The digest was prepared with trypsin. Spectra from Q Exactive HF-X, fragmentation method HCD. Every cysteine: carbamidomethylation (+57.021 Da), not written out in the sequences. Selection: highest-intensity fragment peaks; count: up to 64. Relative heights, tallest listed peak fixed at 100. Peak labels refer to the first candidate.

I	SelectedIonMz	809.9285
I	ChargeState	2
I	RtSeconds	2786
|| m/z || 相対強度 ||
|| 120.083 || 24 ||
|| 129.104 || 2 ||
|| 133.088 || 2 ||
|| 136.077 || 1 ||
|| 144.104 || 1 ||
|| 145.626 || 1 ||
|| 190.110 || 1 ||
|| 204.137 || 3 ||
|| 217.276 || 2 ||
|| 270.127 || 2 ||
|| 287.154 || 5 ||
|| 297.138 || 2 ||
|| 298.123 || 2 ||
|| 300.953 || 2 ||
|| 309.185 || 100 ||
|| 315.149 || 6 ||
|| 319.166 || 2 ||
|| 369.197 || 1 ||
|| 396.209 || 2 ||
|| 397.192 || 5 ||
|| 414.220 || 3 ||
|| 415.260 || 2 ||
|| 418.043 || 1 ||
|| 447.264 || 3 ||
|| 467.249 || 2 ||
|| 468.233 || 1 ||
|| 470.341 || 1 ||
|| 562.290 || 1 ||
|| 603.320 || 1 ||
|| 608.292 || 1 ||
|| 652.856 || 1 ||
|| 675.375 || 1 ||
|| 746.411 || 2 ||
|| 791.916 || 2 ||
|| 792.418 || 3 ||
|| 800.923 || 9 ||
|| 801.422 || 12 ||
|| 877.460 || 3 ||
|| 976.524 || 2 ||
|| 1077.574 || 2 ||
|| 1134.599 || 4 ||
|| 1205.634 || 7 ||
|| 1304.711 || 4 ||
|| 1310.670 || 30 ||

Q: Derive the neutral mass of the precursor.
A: From (m/z − 1.00728) × 2 we get 1617.842 Da.

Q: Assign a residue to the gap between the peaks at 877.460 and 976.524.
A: The match is valine (V): gap 99.064, residue mass 99.068.

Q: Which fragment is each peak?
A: {"204.137": "y2", "319.166": "y3", "447.264": "y4", "562.290": "y5", "675.375": "y6", "746.411": "y7", "877.460": "y8", "976.524": "y9", "1077.574": "y10", "1134.599": "y11", "1205.634": "y12", "603.320": "y12(2+)", "1304.711": "y13", "652.856": "y13(2+)", "315.149": "b2", "414.220": "b3", "129.104": "y1-H2O", "297.138": "b2-H2O", "298.123": "b2-NH3", "396.209": "b3-H2O", "397.192": "b3-NH3", "467.249": "b4-H2O", "468.233": "b4-NH3", "287.154": "a2", "800.923": "parent-H2O(2+)", "801.422": "parent-NH3(2+)"}

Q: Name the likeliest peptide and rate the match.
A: QWVAGTVMALDKDGK
How sure: 0.99

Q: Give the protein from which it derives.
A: Nudix hydrolase domain-containing protein (CKN69_05270, A0A4R9CIV7, Carnobacterium divergens), residues 5 to 19.